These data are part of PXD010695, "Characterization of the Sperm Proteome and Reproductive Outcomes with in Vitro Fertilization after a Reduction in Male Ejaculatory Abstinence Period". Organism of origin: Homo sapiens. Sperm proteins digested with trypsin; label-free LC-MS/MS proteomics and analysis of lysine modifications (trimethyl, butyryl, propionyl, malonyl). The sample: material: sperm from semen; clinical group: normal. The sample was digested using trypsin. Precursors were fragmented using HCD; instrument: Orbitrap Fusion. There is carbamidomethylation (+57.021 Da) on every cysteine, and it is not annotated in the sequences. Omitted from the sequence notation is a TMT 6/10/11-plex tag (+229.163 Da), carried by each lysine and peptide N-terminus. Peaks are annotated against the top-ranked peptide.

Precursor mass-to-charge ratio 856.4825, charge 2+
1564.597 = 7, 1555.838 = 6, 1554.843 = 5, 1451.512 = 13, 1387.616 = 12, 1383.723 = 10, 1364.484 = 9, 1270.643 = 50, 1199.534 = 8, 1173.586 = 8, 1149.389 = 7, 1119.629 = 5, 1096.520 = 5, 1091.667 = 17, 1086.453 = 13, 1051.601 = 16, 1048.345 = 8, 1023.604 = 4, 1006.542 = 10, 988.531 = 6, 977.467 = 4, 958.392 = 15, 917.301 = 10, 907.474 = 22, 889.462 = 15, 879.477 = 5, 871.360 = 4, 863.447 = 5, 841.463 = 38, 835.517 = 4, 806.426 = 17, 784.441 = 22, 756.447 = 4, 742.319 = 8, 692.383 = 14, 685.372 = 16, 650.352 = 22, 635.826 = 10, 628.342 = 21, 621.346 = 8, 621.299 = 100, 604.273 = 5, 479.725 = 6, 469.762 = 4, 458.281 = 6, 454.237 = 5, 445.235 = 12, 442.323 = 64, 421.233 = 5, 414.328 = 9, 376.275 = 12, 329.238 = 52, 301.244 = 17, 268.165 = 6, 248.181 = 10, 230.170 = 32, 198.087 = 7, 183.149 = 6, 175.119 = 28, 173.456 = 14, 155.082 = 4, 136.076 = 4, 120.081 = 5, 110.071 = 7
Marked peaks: y1 +R 175.119; y5 621.299; y9 977.467; y11 +PV 1173.586; y12 +P 1270.643; y12^2 635.826; y13 +I 1383.723; b1 +V 329.238; b2 +I 442.323; b9 1091.667; y5-NH3 604.273; a1 301.244; a2 414.328; imm. F 120.081; cleaved tag 230.170
Proposed peptide: VIPPVLGADPFSDR
Match confidence: fairly confident
Explained intensity: 45%; Bond coverage: 6 of 13; Protein match: Coiled-coil domain-containing protein 63 (CCDC63, Q8NA47); Position in protein: 499-512; Taxon: Homo sapiens